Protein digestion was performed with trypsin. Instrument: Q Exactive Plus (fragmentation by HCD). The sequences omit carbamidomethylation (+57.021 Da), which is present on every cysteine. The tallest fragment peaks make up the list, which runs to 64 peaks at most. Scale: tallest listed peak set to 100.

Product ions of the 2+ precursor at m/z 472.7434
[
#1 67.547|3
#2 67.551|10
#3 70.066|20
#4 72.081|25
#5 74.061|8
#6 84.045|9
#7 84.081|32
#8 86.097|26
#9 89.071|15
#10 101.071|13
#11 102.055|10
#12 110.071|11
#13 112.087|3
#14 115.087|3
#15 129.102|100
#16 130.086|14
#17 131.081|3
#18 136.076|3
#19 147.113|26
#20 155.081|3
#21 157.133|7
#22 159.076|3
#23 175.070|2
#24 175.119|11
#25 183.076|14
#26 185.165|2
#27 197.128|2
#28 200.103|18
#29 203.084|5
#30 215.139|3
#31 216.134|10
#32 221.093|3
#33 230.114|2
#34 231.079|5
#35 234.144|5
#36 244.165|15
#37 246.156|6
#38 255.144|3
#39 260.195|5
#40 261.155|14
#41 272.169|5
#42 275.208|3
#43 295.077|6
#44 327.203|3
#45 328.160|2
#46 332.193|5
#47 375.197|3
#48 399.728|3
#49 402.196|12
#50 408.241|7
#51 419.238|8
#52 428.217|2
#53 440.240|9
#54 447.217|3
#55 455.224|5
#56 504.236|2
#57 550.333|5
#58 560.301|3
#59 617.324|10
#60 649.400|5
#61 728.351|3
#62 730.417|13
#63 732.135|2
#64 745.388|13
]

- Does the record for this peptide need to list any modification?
  None.

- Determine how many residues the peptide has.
  Residues: 8.

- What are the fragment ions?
  y1+ at 175.12, y2+ at 246.16, y3+ at 375.20, y4+ at 504.24, y5+ at 617.32, y6+ at 745.39, b2+ at 200.10, b3+ at 328.16, y6-NH3+ at 728.35, y7-H2O++ at 428.22, b2-NH3+ at 183.08, imm(E-H2O) at 84.05, imm(L/I) at 86.10, imm(Q) at 101.07, imm(E) at 102.06, imm(R-NH3) at 112.09

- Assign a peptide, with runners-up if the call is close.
  AQQLEEAR 0.99

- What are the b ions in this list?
  b2 and b3.